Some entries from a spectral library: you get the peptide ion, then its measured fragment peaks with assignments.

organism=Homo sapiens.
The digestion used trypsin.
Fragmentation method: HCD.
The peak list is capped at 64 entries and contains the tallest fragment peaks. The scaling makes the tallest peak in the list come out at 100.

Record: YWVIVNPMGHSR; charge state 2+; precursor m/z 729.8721
120.082 = 5
130.066 = 3
132.082 = 2
136.076 = 16 = immonium Y
159.093 = 5 = immonium W
175.119 = 2 = y1
176.107 = 2
181.131 = 1
185.166 = 2 = internal VI-CO
187.087 = 6
191.082 = 28
213.161 = 7 = internal VI
221.129 = 2
231.115 = 2
249.124 = 1
258.161 = 3 = internal WV-CO
262.151 = 2 = y2
286.157 = 6 = internal WV
322.156 = 37 = a2
332.161 = 8
350.151 = 100 = b2
350.986 = 1
387.900 = 1
399.244 = 3
399.689 = 2 = y7²⁺
449.220 = 50 = b3
456.232 = 5 = y4
477.245 = 8
497.197 = 1
505.768 = 2 = y9²⁺
534.310 = 3 = a4
555.304 = 6 = y10²⁺
560.222 = 2
562.306 = 8 = b4
576.312 = 2
615.357 = 2
648.336 = 5 = y11²⁺
657.852 = 3
667.296 = 2 = y6-NH3
684.328 = 57 = y6
689.395 = 5
707.396 = 2
748.401 = 2
780.370 = 3
781.348 = 3 = y7-NH3
788.463 = 7
789.618 = 2
798.370 = 64 = y7
893.153 = 2
897.438 = 74 = y8
908.408 = 2
928.580 = 2
971.028 = 2
971.532 = 3
1010.524 = 68 = y9
1109.593 = 60 = y10
1145.626 = 2
1215.632 = 10
1314.715 = 2
1413.786 = 2
1450.274 = 2
Match confidence: firm

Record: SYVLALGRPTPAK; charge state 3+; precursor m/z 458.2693
102.055 = 2
104.053 = 3
110.071 = 4
113.071 = 8
120.081 = 27
129.102 = 14 = y1-H2O
130.086 = 8 = y1-NH3
133.127 = 5
136.075 = 21 = immonium Y
137.116 = 2
147.112 = 11 = y1
149.045 = 5
157.133 = 9 = internal LA-CO
160.076 = 3
161.074 = 4
167.055 = 8
172.071 = 3
173.128 = 3
178.086 = 8
185.128 = 6 = internal LA
185.164 = 22 = internal VL-CO
189.069 = 2
199.180 = 3
201.123 = 3 = y2-NH3
205.099 = 2
213.159 = 11 = internal VL
221.084 = 5
223.107 = 100 = a2
225.042 = 9
235.143 = 5 = internal YV-CO
239.094 = 13
251.101 = 28 = b2
263.138 = 2 = internal YV
284.196 = 7 = internal VLA
295.102 = 5
299.061 = 12
315.201 = 7 = y3
350.169 = 4 = b3
369.120 = 4
420.258 = 7 = y8²⁺
422.729 = 2
455.775 = 18 = y9²⁺
512.318 = 33 = y10²⁺
543.294 = 4
547.286 = 5
555.356 = 3
561.852 = 24 = y11²⁺
580.307 = 2
617.326 = 3
650.347 = 2
654.425 = 3
709.419 = 4
725.458 = 5
726.423 = 9 = y7
747.398 = 3
764.440 = 3
782.448 = 4
803.430 = 2
839.507 = 10 = y8
877.522 = 4
910.542 = 28 = y9
976.594 = 2
977.579 = 2
1023.625 = 5 = y10
Match confidence: firm

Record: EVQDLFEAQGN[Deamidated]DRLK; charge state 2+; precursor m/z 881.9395
120.082 = 14 = immonium F
120.341 = 2
123.306 = 2
129.103 = 6 = y1-H2O
130.087 = 5 = y1-NH3
154.454 = 3
156.879 = 3
181.062 = 5
183.114 = 22
198.088 = 4
199.072 = 4
201.124 = 18 = a2
211.108 = 7 = b2-H2O
226.083 = 8
227.068 = 14
229.120 = 5 = b2
243.136 = 3
244.096 = 30 = internal QD
255.109 = 4
272.137 = 5 = internal DR
277.119 = 4 = internal FE
288.206 = 4
339.169 = 34 = b3-H2O
357.181 = 16 = b3
358.167 = 4
376.191 = 7 = internal DLF
403.233 = 17
408.193 = 7
416.300 = 24 = y3
436.226 = 5
454.195 = 44 = b4-H2O
487.227 = 5
513.315 = 8 = y4-H2O
531.329 = 100 = y4
539.285 = 5
540.285 = 5
567.288 = 13 = b5-H2O
628.349 = 6 = y5-H2O
646.355 = 14 = y5
647.345 = 5
703.380 = 32 = y6
704.374 = 6
754.313 = 5
831.433 = 5 = y7
834.496 = 5
902.479 = 26 = y8
956.518 = 8
990.149 = 4
1031.520 = 17 = y9
1178.585 = 21 = y10
Match confidence: firm

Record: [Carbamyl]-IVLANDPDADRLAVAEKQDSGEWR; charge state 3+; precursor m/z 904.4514
204.132 = 2
211.143 = 2
213.160 = 17 = internal VL
225.043 = 2
234.347 = 7
239.094 = 4
244.166 = 2
248.068 = 2
256.165 = 100 = b2
268.167 = 2
284.199 = 2
299.060 = 2
301.114 = 4 = internal AND
313.354 = 2
316.165 = 2
332.160 = 4
355.071 = 2
359.030 = 4
361.197 = 28 = y2
369.249 = 24 = b3
387.203 = 4
403.196 = 10
503.239 = 2 = y8²⁺
513.270 = 3
547.260 = 3 = y4
553.270 = 3
634.294 = 45 = y5
681.677 = 4
681.998 = 2
749.319 = 11 = y6
758.374 = 2
802.613 = 3
822.929 = 20 = y14²⁺
827.436 = 4
877.379 = 10 = y7
915.954 = 28 = y16²⁺
965.450 = 3
1005.473 = 11 = y8
1012.982 = 4 = y18-H2O²⁺
1013.493 = 15
1021.497 = 5
1021.996 = 100 = y18²⁺
1038.527 = 3
1049.483 = 3 = b10-H2O
1071.506 = 4
1075.608 = 5
1079.507 = 5 = y19²⁺
1128.035 = 4
1136.530 = 26 = y20²⁺
1163.545 = 4 = y21-NH3²⁺
1164.056 = 9 = y21-NH3²⁺ 13C
1172.048 = 31 = y21²⁺
1205.550 = 9 = y10
1220.081 = 3 = y22-NH3²⁺
1228.611 = 21
1229.096 = 26
1278.129 = 4 = y23²⁺
1278.629 = 9 = y23²⁺ 13C
1279.614 = 3
1304.643 = 3
1409.699 = 10
1710.844 = 3
Match confidence: firm

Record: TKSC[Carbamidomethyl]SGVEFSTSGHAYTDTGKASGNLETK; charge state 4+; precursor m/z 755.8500
102.055 = 5 = immonium E
105.066 = 6
110.071 = 12 = immonium H
120.081 = 12 = immonium F
129.102 = 100 = y1-H2O
130.086 = 6 = y1-NH3
131.081 = 2
136.075 = 9 = immonium Y
147.113 = 10 = y1
169.097 = 3
175.119 = 6
185.128 = 3
186.123 = 8 = internal GK
195.087 = 4 = internal GH
209.103 = 3 = internal HA
212.139 = 7 = b2-H2O
213.124 = 3 = b2-NH3
220.075 = 3 = internal SC[Carbamidomethyl]-CO
226.119 = 3 = internal SGV-H2O
230.150 = 19 = b2
240.134 = 4
244.091 = 3
244.130 = 3 = internal SGV
248.070 = 8 = internal SC[Carbamidomethyl]
248.160 = 16 = y2
266.125 = 3 = internal GHA
299.171 = 3 = b3-H2O
305.090 = 2 = internal C[Carbamidomethyl]SG
342.131 = 3
359.193 = 3 = y3-H2O
374.112 = 3
377.202 = 2 = y3
463.197 = 3 = internal KSC[Carbamidomethyl]S
491.192 = 2
553.295 = 4 = y11²⁺
653.447 = 3
661.346 = 5 = y6
706.862 = 6
715.362 = 3
715.858 = 3
720.331 = 3 = b7
723.333 = 3
723.838 = 4
729.297 = 2
729.648 = 3
733.322 = 4 = b14²⁺
748.385 = 11 = y7
749.377 = 4
778.378 = 3 = y15²⁺
778.882 = 3 = y15²⁺ 13C
819.417 = 15 = y8
831.366 = 2 = b8-H2O
849.377 = 5 = b8
868.392 = 3
875.415 = 3 = y17²⁺
918.927 = 4 = y18²⁺
969.448 = 4 = y19²⁺
991.448 = 4
1004.526 = 4 = y10
1012.968 = 4 = y20²⁺
1086.507 = 4 = y21²⁺
1105.570 = 3 = y11
1151.029 = 2 = y22²⁺
1484.691 = 3 = y14
Match confidence: firm